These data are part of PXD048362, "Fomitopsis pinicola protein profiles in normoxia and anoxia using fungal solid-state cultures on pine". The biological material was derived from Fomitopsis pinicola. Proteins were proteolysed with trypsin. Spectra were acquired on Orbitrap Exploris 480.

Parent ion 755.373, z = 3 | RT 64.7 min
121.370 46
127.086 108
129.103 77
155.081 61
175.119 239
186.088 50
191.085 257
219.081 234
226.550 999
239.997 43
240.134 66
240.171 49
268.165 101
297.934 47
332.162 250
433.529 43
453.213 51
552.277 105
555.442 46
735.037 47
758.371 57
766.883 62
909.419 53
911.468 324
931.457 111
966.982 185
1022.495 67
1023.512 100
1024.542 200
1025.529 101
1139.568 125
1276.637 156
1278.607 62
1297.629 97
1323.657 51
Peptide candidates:
1) M[Oxidation]AIASLEQQHDLPYVVYDR [99%]
Mods: oxidation on M1
Elemental formula: C100H154N26O32S
Matched intensity: 56%
Backbone bonds with an ion: 11 of 18
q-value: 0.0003
Peak assignments:
y1: 175.119
y3: 453.213
y4: 552.277
y7: 911.468
y8: 1024.542
y9: 1139.568
y10: 1276.637
y12^2: 766.883
y15^2: 931.457
y16^2: 966.982
y17^2: 1023.512
b2: 219.081
b3: 332.162
y12-NH3^2: 758.371
b2-CH4SO: 155.081
b3-CH4SO: 268.165
a2: 191.085